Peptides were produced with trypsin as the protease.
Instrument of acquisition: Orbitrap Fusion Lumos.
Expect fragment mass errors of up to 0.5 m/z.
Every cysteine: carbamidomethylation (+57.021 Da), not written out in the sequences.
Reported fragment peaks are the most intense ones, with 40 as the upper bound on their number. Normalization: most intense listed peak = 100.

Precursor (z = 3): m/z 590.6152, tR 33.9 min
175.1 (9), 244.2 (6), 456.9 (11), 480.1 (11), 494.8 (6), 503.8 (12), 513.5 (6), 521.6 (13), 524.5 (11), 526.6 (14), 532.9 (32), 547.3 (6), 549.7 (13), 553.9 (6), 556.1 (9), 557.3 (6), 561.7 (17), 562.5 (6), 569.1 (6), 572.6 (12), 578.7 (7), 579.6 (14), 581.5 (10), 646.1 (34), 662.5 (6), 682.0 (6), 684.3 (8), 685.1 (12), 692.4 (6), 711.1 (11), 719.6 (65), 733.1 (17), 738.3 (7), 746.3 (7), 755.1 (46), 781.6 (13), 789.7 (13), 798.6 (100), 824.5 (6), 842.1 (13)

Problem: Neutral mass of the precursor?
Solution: 1768.824 Da = 3 × (m/z − 1.00728).

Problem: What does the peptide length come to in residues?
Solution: 15 residues in total.

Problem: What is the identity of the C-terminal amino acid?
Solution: R = arginine.

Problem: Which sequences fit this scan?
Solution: SSSAFDQHHELARER 0.99

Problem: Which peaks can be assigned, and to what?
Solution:
524.5 → y8²⁺
646.1 → y10²⁺
719.6 → y11²⁺
755.1 → y12²⁺
503.8 → y12³⁺
842.1 → y14²⁺
561.7 → y14³⁺
480.1 → b5
244.2 → b3-H2O
175.1 → y1 or b2
532.9 → y13³⁺ or b14³⁺
798.6 → y13²⁺ or b14²⁺

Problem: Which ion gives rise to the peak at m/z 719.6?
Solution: The peak at m/z 719.6 belongs to y11²⁺, i.e. the last 11 residues (FDQHHELARER), charge 2+.